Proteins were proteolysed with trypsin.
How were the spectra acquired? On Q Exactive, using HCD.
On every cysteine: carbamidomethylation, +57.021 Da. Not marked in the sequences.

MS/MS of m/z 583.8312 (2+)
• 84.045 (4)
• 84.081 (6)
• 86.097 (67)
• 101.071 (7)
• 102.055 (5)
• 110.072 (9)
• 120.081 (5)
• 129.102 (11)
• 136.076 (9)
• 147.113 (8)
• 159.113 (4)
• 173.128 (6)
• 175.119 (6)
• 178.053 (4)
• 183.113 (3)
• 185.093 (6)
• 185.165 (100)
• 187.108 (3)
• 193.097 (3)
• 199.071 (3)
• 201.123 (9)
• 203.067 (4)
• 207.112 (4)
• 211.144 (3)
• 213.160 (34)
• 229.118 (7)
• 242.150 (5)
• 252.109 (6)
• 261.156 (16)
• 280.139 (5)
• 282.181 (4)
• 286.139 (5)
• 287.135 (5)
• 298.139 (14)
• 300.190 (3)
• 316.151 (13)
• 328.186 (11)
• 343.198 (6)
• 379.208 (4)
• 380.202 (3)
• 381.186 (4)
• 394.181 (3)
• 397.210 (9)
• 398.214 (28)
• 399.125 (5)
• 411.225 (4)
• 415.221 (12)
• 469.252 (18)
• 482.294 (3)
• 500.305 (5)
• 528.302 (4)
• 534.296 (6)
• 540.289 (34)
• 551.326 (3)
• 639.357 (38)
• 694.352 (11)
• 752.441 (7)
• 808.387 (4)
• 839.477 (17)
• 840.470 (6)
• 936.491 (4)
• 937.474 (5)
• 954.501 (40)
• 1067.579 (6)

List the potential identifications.
1. VLDSLVAAHNK [confident]

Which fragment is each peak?
147.113 is y1, 261.156 is y2, 398.214 is y3, 469.252 is y4, 540.289 is y5, 639.357 is y6, 752.441 is y7, 839.477 is y8, 954.501 is y9, 1067.579 is y10, 534.296 is y10 2+, 213.160 is b2, 328.186 is b3, 415.221 is b4, 528.302 is b5, 129.102 is y1-H2O, 380.202 is y3-H2O, 381.186 is y3-NH3, 936.491 is y9-H2O, 937.474 is y9-NH3, 397.210 is b4-H2O, 185.165 is a2, 300.190 is a3, 500.305 is a5, 173.128 is int(SL-CO), 183.113 is int(SL-H2O), 201.123 is int(SL), 203.067 is int(DS), 229.118 is int(LD), 242.150 is int(VAA), 252.109 is int(HN), 280.139 is int(AAH), 298.139 is int(LDS-H2O), 316.151 is int(LDS), 379.208 is int(VAAH), 394.181 is int(AAHN), 84.081 is K-NH3 immonium, 86.097 is L/I immonium, 110.072 is H immonium

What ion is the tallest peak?
The peak at m/z 185.165 comes from a2, that is, the first 2 residues (VL), charge 1+, minus CO.

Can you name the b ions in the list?
b2, b3, b4 and b5.